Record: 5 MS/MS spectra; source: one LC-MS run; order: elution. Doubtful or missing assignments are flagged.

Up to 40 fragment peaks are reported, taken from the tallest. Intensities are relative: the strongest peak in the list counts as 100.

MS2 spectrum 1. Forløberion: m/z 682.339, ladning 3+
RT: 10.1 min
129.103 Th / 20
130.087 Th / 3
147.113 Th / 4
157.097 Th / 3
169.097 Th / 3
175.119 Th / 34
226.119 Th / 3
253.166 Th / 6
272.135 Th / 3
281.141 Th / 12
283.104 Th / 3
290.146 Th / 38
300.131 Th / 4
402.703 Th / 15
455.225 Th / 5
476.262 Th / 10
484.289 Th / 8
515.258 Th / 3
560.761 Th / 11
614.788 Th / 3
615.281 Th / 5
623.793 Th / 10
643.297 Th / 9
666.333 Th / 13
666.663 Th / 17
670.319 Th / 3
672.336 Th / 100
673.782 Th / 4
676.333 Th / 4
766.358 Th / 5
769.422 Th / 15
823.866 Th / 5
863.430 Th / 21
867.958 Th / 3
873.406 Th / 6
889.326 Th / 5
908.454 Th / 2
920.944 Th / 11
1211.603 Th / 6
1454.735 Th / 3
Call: VTSLC(cam)SRIEQIQC(cam)YSAK selected as M+2
Certainty: tentative, 50%
Not ruled out: EEIVELMRDVSKEDHSK selected as M+1 - speculative, 15%; something unlisted - speculative, 35%
What each peak is for the leading candidate: 147.113 = y1, 402.703 = b7(2+), 129.103 = y1-H2O, 130.087 = y1-NH3, 515.258 = b9-NH3(2+)

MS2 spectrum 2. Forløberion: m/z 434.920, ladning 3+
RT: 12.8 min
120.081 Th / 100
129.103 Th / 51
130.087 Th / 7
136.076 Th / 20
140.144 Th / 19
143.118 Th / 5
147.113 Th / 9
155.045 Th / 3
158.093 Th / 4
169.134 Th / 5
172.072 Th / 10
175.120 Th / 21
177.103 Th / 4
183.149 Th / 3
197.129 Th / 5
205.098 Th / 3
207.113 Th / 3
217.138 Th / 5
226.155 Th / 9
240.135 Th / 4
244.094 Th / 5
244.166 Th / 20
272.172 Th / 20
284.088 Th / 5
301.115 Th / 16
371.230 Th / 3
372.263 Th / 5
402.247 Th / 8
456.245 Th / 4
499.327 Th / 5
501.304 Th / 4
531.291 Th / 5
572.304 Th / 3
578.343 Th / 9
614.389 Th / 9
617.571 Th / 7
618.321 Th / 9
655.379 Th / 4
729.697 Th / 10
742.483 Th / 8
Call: FGNEIKLEKPK
Certainty: firm, 99%
Bond coverage: 8 of 10
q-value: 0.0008
Residues the ladder does not order: N3-I5
What each peak is: 147.113 = y1, 244.166 = y2, 372.263 = y3, 501.304 = y4, 614.389 = y5, 742.483 = y6, 578.343 = y10(2+), 205.098 = b2, 129.103 = y1-H2O, 130.087 = y1-NH3, 226.155 = y2-H2O, 177.103 = a2, 301.115 = internal GNE, 371.230 = internal EIK, 499.327 = internal KLEK, 120.081 = immonium F

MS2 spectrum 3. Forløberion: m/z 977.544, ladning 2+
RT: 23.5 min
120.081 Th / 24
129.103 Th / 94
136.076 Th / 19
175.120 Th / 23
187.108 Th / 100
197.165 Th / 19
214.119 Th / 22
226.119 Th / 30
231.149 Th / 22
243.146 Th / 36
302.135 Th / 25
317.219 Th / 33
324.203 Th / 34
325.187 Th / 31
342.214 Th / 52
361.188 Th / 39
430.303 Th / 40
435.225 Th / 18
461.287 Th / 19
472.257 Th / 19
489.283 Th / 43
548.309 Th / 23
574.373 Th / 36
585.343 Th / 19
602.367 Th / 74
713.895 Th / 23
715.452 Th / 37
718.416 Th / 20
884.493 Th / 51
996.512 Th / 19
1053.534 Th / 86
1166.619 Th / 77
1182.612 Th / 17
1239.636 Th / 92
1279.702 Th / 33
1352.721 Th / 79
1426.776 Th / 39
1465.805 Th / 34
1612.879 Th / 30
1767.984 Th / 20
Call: KNVFIIGATNRPDIIDPA
Certainty: firm, 99%
Bond coverage: 9 of 17
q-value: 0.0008
Residues the ladder does not order: K1-N2, A8-D13, P17-A18
What each peak is: 187.108 = y2, 302.135 = y3, 1182.612 = y11, 1239.636 = y12, 1352.721 = y13, 1465.805 = y14, 1612.879 = y15, 243.146 = b2, 342.214 = b3, 489.283 = b4, 602.367 = b5, 715.452 = b6, 1426.776 = b13, 713.895 = b13(2+), 1767.984 = b16, 884.493 = b16(2+), 226.119 = b2-NH3, 324.203 = b3-H2O, 325.187 = b3-NH3, 472.257 = b4-NH3, 585.343 = b5-NH3, 461.287 = a4, 574.373 = a5, 214.119 = internal NV, 361.188 = internal NVF, 120.081 = immonium F

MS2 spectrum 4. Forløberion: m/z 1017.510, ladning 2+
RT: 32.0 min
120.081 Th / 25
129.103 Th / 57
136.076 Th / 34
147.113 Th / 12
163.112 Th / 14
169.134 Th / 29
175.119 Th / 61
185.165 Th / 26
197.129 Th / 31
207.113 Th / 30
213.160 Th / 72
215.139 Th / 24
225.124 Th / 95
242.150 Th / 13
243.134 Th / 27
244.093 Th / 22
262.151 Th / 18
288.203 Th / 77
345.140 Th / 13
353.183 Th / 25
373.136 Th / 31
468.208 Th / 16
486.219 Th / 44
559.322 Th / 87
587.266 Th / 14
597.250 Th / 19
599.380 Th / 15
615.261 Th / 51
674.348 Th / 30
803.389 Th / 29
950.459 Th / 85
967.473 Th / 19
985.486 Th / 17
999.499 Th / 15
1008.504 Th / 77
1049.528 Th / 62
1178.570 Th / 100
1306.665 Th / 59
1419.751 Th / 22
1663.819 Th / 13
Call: (ac)-VTQDELKEVFEDAAEIR
Certainty: good, 90%
Bond coverage: 13 of 16
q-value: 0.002
Residues the ladder does not order: V1-T2, A13-E15
What each peak is: 175.119 = y1, 288.203 = y2, 559.322 = y5, 674.348 = y6, 803.389 = y7, 950.459 = y8, 1049.528 = y9, 1178.570 = y10, 1306.665 = y11, 1419.751 = y12, 1663.819 = y14, 243.134 = b2, 486.219 = b4, 615.261 = b5, 985.486 = b8, 225.124 = b2-H2O, 353.183 = b3-H2O, 468.208 = b4-H2O, 597.250 = b5-H2O, 967.473 = b8-H2O, 215.139 = a2, 587.266 = a5, 1008.504 = p-H2O(2+), 244.093 = internal QD, 345.140 = internal TQD, 373.136 = internal QDE, 120.081 = immonium F

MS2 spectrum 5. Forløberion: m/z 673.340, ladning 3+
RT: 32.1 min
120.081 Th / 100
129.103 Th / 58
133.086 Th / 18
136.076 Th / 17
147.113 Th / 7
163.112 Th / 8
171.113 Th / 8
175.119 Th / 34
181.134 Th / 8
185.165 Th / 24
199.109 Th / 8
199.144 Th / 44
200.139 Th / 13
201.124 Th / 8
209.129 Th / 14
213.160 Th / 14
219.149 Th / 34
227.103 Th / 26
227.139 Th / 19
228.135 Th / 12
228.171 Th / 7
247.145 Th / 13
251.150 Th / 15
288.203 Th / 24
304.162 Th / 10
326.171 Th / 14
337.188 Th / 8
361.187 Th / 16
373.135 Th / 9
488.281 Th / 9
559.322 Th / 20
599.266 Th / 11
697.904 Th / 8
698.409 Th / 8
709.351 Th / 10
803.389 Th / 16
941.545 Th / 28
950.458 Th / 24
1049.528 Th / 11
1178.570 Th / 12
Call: (+26)-VTQDELKEVFEDAAEIR
Certainty: good, 85%
Not ruled out: something unlisted - speculative, 15%
Bond coverage: 11 of 16
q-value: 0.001
Residues the ladder does not order: V1-T2, Q3-E5, L6-K7, E11-D12
What each peak is: 175.119 = y1, 288.203 = y2, 209.129 = y3(2+), 488.281 = y4, 559.322 = y5, 803.389 = y7, 950.458 = y8, 1049.528 = y9, 1178.570 = y10, 227.139 = b2, 599.266 = b5, 337.188 = b3-H2O, 199.144 = a2, 219.149 = internal VF-CO, 247.145 = internal VF, 373.135 = internal QDE, 120.081 = immonium F

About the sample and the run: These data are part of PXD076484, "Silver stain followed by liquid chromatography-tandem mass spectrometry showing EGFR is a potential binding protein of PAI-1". The sample was prepared from Homo sapiens. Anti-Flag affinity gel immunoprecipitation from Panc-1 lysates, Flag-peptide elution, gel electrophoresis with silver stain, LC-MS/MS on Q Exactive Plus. The sample: strain: Panc-1; material: pancreatic ductal adenocarcinoma cells; treatment: pull-down with bait Flag-PAI-1; extract: anti-Flag immunoprecipitate. Proteolytic enzyme: trypsin. Fragmentation was carried out by HCD, with Q Exactive Plus as the instrument.